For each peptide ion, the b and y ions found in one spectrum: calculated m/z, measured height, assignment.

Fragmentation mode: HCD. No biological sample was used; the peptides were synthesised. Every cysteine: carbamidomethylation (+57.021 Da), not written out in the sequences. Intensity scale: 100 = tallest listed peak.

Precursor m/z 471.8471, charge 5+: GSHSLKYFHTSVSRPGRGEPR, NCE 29
145.061  5 (b2)
175.119  13 (y1)
272.172  53 (y2)
282.120  16 (b3)
305.669  3 (b6²⁺)
369.152  12 (b4)
370.876  1 (y10³⁺)
384.709  10 (y7²⁺)
387.201  9 (b7²⁺)
399.886  12 (y11³⁺)
433.569  72 (y12³⁺)
458.236  6 (y4)
460.735  6 (b8²⁺)
479.255  100 (y13³⁺)
482.236  9 (b5)
506.276  5 (y9²⁺)
528.278  66 (y14³⁺)
529.264  13 (b9²⁺)
582.633  53 (y15³⁺)
599.326  9 (y11²⁺)
610.331  6 (b6)
625.331  17 (y16³⁺)
649.850  12 (y12²⁺)
663.026  2 (y17³⁺)
692.036  4 (y18³⁺)
718.379  2 (y13²⁺)
773.394  3 (b7)

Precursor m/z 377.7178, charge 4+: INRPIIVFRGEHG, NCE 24
192.621  1 (b3²⁺)
213.098  1 (y2)
228.134  1 (b2)
297.690  1 (b5²⁺)
351.670  2 (y6²⁺)
375.545  1 (y10³⁺)
384.235  1 (b3)
399.162  1 (y4)
401.204  7 (y7²⁺)
427.579  7 (y11³⁺)
457.746  7 (y8²⁺)
465.593  100 (y12³⁺)
481.288  3 (b4)
514.288  1 (y9²⁺)
562.814  2 (y10²⁺)
594.372  4 (b5)
648.383  1 (b11²⁺)
702.332  2 (y6)
801.400  1 (y7)
914.484  1 (y8)

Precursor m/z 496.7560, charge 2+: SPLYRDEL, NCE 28
132.102  8 (y1)
185.092  29 (b2)
261.145  1 (y2)
298.176  10 (b3)
309.174  1 (b5²⁺)
366.687  1 (b6²⁺)
404.714  6 (y6²⁺)
431.209  8 (b7²⁺)
453.240  100 (y7²⁺)
461.239  1 (b4)
532.273  14 (y4)
617.341  1 (b5)
695.336  86 (y5)
732.367  3 (b6)
808.420  86 (y6)
861.410  10 (b7)
905.473  11 (y7)

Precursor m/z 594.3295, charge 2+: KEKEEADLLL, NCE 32
132.102  14 (y1)
245.186  26 (y2)
258.145  2 (b2)
358.185  2 (b6²⁺)
358.270  1 (y3)
386.240  4 (b3)
415.698  21 (b7²⁺)
472.240  48 (b8²⁺)
515.282  16 (b4)
528.782  12 (b9²⁺)
644.325  7 (b5)
715.362  10 (b6)
830.389  26 (b7)
930.514  1 (y8)
943.473  100 (b8)
1056.557  21 (b9)
1059.557  1 (y9)

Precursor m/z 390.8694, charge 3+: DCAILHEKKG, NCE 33
204.134  34 (y2)
276.065  22 (b2)
299.669  71 (y5²⁺)
332.229  29 (y3)
347.102  9 (b3)
356.211  100 (y6²⁺)
412.753  64 (y7²⁺)
448.272  75 (y8²⁺)
460.186  2 (b4)
461.272  27 (y4)
528.287  7 (y9²⁺)
598.331  49 (y5)
711.415  31 (y6)
824.499  4 (y7)
895.536  1 (y8)

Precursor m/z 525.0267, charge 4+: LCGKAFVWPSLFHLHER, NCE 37
175.119  54 (y1)
274.122  21 (b2)
304.162  24 (y2)
346.185  46 (y5²⁺)
379.205  16 (y9³⁺)
419.720  32 (y6²⁺)
441.220  56 (y3)
476.262  29 (y7²⁺)
519.778  52 (y8²⁺)
530.276  6 (b5)
530.276  6 (b9²⁺)
554.305  78 (y4)
568.304  100 (y9²⁺)
677.344  18 (b6)
691.363  89 (y5)
776.412  29 (b7)
838.432  68 (y6)
951.516  22 (y7)
1038.548  28 (y8)
1135.601  33 (y9)

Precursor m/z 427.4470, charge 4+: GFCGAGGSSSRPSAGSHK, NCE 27
147.113  9 (y1)
186.106  1 (y3²⁺)
205.097  19 (b2)
214.616  1 (y4²⁺)
250.135  1 (y5²⁺)
284.172  4 (y2)
338.509  7 (y10³⁺)
342.177  1 (y7²⁺)
365.128  10 (b3)
367.520  7 (y11³⁺)
371.204  2 (y3)
386.527  1 (y12³⁺)
405.534  1 (y13³⁺)
420.228  6 (y8²⁺)
422.149  6 (b4)
428.225  8 (y4)
448.220  1 (y15³⁺)
463.744  47 (y9²⁺)
493.186  7 (b5)
499.262  4 (y5)
501.564  25 (y16³⁺)
507.260  99 (y10²⁺)
550.208  7 (b6)
550.776  41 (y11²⁺)
579.286  31 (y12²⁺)
586.294  2 (y6)
607.229  4 (b7)
607.797  100 (y13²⁺)
643.316  25 (y14²⁺)
671.827  16 (y15²⁺)
683.347  6 (y7)

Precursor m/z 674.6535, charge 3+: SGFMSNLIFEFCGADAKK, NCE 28
145.061  11 (b2)
147.113  13 (y1)
292.129  54 (b3)
346.245  7 (y3)
448.718  3 (y8²⁺)
461.272  3 (y4)
586.774  10 (y10²⁺)
589.330  13 (y6)
643.316  22 (y11²⁺)
699.858  11 (y12²⁺)
737.329  4 (b7)
749.361  15 (y7)
756.879  19 (y13²⁺)
800.395  100 (y14²⁺)
865.916  96 (y15²⁺)
896.429  24 (y8)
939.450  21 (y16²⁺)
967.961  9 (y17²⁺)
1025.472  16 (y9)
1172.541  46 (y10)
1285.625  14 (y11)